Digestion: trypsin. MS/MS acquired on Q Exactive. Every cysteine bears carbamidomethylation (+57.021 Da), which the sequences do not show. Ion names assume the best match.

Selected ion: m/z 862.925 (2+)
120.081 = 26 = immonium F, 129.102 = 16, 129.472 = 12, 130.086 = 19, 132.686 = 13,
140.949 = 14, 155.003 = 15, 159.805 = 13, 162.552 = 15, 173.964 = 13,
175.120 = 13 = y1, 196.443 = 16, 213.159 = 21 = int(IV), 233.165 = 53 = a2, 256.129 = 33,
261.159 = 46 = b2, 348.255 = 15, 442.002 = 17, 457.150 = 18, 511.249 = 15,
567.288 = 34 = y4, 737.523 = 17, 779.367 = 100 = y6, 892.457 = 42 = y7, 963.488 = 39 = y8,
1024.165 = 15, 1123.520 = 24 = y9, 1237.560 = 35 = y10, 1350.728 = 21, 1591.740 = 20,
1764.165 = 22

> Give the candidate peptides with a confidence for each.
FIVQNCALPDTYQR (confidence 99%)

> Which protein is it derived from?
Maestro heat-like repeat family member 1 (mroh1, A0A671WT89), residues 434 to 447.

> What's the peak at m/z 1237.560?
Assignment for m/z 1237.560: y10, i.e. the last 10 residues (NCALPDTYQR), charge 1+.